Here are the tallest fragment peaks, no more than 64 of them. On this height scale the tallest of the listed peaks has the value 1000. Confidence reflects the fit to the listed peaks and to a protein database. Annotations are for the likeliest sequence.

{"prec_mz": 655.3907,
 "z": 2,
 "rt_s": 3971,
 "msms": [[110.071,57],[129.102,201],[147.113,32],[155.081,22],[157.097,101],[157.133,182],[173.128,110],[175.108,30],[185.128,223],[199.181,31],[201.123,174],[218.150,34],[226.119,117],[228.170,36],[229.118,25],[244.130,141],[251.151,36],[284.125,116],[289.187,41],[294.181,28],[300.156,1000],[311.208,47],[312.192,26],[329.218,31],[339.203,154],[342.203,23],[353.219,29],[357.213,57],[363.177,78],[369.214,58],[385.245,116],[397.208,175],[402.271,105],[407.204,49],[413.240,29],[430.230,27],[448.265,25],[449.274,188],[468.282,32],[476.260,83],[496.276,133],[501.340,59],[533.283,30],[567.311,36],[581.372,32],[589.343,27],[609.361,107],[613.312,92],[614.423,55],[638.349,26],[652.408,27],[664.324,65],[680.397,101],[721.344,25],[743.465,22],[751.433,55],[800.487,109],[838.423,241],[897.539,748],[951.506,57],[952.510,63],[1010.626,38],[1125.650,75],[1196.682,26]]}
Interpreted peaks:
mz,ion
129.102,y1-18
147.113,y1
155.081,internal PG
157.133,a2
185.128,b2
201.123,y2-17
218.150,y2
229.118,internal DL
284.125,internal PGE
289.187,y3
300.156,b3
342.203,internal EIV
385.245,y4-17
397.208,internal ADLP
402.271,y4
413.240,b4
449.274,y9^2+
496.276,internal PGEIV
501.340,y5
567.311,b6
609.361,internal PGEIVL
614.423,y6
743.465,y7
800.487,y8
897.539,y9
1010.626,y10
1125.650,y11
1196.682,y12
Match: LADLPGEIVLAAK
P(correct): 99%
Chemical formula: C60H104N14O18; Precursor error: +1.2 ppm; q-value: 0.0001; Protein match: Arginine--tRNA ligase (argS, A0A857DLB7); Location: 485-497; Species: Dehalobacter restrictus

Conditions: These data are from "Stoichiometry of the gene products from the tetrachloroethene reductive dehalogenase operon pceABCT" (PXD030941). The sample under study is from Dehalobacter restrictus. Peptides were generated by digestion with trypsin. The measurements used Orbitrap Exploris 480 as the mass spectrometer and HCD for fragmentation.